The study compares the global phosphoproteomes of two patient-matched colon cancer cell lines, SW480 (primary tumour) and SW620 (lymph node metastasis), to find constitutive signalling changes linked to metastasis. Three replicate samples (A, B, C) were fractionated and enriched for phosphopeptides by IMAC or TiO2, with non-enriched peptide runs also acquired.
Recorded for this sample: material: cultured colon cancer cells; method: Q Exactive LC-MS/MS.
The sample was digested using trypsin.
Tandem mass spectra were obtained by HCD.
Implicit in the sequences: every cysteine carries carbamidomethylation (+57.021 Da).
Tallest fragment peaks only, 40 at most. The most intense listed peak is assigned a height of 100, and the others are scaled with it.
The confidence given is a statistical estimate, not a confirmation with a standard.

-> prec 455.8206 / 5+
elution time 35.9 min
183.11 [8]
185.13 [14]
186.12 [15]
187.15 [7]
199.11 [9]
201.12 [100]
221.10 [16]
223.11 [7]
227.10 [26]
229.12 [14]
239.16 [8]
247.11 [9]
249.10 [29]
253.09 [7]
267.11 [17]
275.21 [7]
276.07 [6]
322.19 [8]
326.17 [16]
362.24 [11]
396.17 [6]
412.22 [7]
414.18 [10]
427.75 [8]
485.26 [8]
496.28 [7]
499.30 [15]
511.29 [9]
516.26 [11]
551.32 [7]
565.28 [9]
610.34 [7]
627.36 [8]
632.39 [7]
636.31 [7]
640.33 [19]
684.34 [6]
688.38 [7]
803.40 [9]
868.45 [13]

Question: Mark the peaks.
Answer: int GK 186.12, b4-NH3(2+) 199.11, a2 201.12, int PE 227.10, b2 229.12, y2 275.21, int DC 276.07, int PEV 326.17, y3 362.24, int GKPE 412.22, y7(2+) 427.75, y8(2+) 485.26, y4 499.30, b5 511.29, b9(2+) 516.26, y9(2+) 565.28, y5 627.36, b6 640.33, b8 868.45

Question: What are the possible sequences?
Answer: {"DIGKPEVEYDCDNLQHSKK": 0.99}

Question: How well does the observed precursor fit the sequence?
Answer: Since the calculated m/z is 455.8190, the error works out to +3.5 ppm.

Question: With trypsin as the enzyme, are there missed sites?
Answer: The missed-cleavage count is 1, with no cut after K18.

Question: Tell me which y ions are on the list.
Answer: y2, y3, y4, y5, y7, y8 and y9.

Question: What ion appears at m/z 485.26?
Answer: Ion: y8(2+). m/z: 485.26. Corresponds to the last 8 residues (DNLQHSKK), charge 2+.